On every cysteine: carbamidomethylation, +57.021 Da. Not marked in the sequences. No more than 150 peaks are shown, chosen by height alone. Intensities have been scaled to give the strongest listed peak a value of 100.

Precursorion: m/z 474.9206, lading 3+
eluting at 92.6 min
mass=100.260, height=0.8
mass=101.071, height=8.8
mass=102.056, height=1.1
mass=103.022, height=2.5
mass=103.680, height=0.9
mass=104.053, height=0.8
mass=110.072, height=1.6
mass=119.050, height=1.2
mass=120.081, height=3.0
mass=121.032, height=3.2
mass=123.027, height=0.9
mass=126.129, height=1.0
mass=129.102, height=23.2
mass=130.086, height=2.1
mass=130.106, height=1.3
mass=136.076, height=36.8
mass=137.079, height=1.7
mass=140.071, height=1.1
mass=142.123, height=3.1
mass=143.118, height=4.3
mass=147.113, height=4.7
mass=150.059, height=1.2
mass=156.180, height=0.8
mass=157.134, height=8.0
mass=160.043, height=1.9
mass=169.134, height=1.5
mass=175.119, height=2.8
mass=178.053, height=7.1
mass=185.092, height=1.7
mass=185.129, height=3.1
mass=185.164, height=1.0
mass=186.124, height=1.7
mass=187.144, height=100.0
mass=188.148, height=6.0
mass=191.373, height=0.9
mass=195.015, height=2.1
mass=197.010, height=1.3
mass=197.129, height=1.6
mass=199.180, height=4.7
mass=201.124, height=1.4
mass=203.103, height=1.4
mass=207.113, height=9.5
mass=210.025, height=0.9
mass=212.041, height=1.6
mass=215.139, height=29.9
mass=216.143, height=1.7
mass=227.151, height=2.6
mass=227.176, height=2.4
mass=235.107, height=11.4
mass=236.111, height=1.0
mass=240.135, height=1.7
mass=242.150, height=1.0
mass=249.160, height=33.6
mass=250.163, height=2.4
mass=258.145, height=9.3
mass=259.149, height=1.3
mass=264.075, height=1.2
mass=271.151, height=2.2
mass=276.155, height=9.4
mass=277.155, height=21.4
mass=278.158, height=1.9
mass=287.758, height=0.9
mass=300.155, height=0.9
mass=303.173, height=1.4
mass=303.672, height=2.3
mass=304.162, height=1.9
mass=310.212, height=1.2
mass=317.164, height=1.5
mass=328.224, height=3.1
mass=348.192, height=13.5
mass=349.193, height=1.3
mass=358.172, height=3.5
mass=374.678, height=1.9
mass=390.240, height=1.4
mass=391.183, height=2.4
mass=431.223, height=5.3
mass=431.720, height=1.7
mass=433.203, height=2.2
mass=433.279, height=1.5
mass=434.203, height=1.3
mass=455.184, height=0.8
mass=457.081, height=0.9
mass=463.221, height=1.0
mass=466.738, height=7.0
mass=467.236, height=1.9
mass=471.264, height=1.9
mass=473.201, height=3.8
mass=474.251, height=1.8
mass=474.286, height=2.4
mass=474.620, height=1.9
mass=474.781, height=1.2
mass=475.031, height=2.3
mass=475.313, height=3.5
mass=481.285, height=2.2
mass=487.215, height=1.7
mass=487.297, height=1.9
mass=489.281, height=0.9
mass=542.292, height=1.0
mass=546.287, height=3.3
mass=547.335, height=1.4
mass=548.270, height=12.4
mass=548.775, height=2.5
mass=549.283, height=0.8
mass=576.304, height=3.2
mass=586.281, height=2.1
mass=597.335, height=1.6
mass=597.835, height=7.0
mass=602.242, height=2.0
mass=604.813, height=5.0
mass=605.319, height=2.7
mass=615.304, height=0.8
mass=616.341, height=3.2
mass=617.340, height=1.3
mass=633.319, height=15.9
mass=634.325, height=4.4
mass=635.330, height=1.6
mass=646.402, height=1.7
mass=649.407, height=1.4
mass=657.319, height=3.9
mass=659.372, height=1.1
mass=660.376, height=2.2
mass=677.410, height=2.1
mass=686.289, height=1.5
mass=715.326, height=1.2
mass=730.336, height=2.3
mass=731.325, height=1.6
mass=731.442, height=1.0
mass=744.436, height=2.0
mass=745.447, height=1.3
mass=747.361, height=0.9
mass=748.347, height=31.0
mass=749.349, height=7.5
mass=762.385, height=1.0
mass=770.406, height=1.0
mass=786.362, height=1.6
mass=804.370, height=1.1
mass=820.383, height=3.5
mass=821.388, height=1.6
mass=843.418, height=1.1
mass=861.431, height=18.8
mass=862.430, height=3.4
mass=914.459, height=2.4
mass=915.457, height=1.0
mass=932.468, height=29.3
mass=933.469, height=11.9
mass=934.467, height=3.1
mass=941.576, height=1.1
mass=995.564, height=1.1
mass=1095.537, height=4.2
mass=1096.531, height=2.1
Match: TLLYAIN(+0.98)GGKDEK
Estimated probability: 99%
Error: -0.2 ppm; Matched intensity: 77%; Backbone bonds with an ion: 10 of 12; Source protein: Formate acetyltransferase (pflB, Q99WZ7); Species: Staphylococcus aureus; Measured neutral mass: 1421.740 Da; Residues whose order the peaks leave open: T1-L2, G9-K10
Peak identities:
m/z 102.06: imm E
m/z 129.10: y1-H2O
m/z 130.09: y1-NH3
m/z 130.11: y1-H2O M+1
m/z 136.08: imm Y
m/z 137.08: imm Y M+1
m/z 147.11: y1
m/z 157.13: AI-CO internal
m/z 185.13: AI internal
m/z 186.12: GK internal
m/z 187.14: a2
m/z 188.15: a2 M+1
m/z 197.13: b2-H2O
m/z 199.18: LL-CO internal
m/z 207.11: YA-CO internal
m/z 215.14: b2
m/z 216.14: b2 M+1
m/z 227.18: LL internal
m/z 235.11: YA internal
m/z 236.11: YA internal M+1
m/z 249.16: LY-CO internal
m/z 250.16: LY-CO internal M+1
m/z 258.15: y2-H2O
m/z 259.15: y2-H2O M+1
m/z 276.16: y2
m/z 277.16: LY internal
m/z 278.16: LY internal M+1
m/z 300.16: AIN(+0.98) internal
m/z 310.21: b3-H2O
m/z 317.16: y6 2+
m/z 328.22: b3
m/z 348.19: LYA internal
m/z 349.19: LYA internal M+1
m/z 358.17: N(+0.98)GGK internal
m/z 374.68: y7 2+
m/z 390.24: LLY internal
m/z 391.18: y3
m/z 431.22: y8 2+
m/z 431.72: y8 2+ M+1
m/z 463.22: YAIN(+0.98) internal
m/z 466.74: y9 2+
m/z 467.24: y9 2+ M+1
m/z 548.27: y10 2+
m/z 548.78: y10 2+ M+1
m/z 576.30: y5
m/z 604.81: y11 2+
m/z 605.32: y11 2+ M+1
m/z 615.30: y6-H2O
m/z 633.32: y6
m/z 634.33: y6 M+1
m/z 635.33: y6 M+2
m/z 730.34: y7-H2O
m/z 731.33: y7-NH3
m/z 748.35: y7
m/z 749.35: y7 M+1
m/z 843.42: y8-H2O
m/z 861.43: y8
m/z 862.43: y8 M+1
m/z 914.46: y9-H2O
m/z 915.46: y9-H2O M+1
m/z 932.47: y9
m/z 933.47: y9 M+1
m/z 934.47: y9 M+2
m/z 1095.54: y10
m/z 1096.53: y10 M+1

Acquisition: Origin (species): Staphylococcus aureus. The sample: material: cytoplasmic proteins; method: label-free nanoLC-MS/MS. The peptides come from proteins digested with trypsin.